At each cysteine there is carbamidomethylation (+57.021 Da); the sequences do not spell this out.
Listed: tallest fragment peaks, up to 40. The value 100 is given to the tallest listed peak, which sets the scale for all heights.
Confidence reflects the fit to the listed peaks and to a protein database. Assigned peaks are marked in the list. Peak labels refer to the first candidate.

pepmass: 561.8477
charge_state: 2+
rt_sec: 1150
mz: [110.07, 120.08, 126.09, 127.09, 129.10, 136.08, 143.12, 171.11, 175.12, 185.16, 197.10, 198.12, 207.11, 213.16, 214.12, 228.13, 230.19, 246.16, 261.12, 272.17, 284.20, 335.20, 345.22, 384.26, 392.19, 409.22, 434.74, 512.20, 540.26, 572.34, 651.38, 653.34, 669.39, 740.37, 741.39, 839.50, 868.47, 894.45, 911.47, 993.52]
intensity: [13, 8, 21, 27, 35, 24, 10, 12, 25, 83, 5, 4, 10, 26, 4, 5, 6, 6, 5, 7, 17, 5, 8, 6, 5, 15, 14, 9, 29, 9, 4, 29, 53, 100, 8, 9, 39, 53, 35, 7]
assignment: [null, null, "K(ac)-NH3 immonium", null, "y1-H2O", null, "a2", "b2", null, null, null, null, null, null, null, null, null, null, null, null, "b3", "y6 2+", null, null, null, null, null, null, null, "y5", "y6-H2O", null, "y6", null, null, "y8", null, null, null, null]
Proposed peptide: GLIVAPPK(+42.01)TGK, probability 90%
PTMs: acetylation on K8; Formula: C52H91N13O14; Monoisotopic mass: 1121.6808 Da; Error: +0.0 ppm; Species: Streptomyces coelicolor; Measured neutral mass: 1121.681 Da; Residues the ladder does not order: G1-L2, V4-A5, P7-K11

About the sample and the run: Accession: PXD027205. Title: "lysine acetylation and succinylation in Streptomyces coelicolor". Organism(s): Streptomyces coelicolor. Digestion was done with trypsin. Instrument: Q Exactive HF-X (fragmentation by HCD).